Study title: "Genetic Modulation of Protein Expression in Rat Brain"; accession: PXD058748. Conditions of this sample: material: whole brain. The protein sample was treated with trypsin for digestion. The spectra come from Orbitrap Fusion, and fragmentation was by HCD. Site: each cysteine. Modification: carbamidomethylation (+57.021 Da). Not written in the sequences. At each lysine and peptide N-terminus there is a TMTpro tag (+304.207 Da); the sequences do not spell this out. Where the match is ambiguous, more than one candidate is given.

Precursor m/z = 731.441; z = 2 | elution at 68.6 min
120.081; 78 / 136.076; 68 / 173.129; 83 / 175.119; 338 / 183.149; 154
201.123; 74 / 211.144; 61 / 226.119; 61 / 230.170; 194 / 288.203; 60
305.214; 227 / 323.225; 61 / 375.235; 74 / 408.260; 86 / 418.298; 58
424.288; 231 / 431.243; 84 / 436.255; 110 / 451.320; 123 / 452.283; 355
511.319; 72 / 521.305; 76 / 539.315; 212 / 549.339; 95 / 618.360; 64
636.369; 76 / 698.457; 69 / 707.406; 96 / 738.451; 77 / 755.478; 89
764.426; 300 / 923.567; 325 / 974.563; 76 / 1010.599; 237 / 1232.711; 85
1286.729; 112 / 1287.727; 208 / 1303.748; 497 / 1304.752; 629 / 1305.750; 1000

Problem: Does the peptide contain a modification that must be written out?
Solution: Negative.

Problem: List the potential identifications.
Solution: FSPAGPILSIR (confidence 0.99)

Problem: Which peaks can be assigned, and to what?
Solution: 452.283 is b1 | 175.119 is y1 | 923.567 is y9 | 764.426 is b5 | 1010.599 is y10 | 424.288 is a1 | 305.214 is intact tag | 539.315 is b2 | 183.149 is int PI-CO | 436.255 is int PAGPI | 707.406 is b4 | 549.339 is int PAGPIL | 755.478 is y7 | 173.129 is int LS-CO | 120.081 is Imm-F | 738.451 is y7-NH3 | 521.305 is b2-H2O | 974.563 is b7 | 636.369 is b3 | 375.235 is y3 | 201.123 is int LS | 511.319 is a2 | 698.457 is y6 | 618.360 is b3-H2O | 226.119 is int PAG | 211.144 is int PI | 288.203 is y2

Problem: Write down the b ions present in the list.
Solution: b1, b2, b3, b4, b5 and b7.

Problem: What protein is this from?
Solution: Polyadenylate-binding protein 1 (Pabpc1, Q9EPH8), residues 31 to 41 (not unique: other genes encoding it, 2).

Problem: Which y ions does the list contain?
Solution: y1, y2, y3, y6, y7, y9 and y10.

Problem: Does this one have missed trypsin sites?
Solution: Count: 0.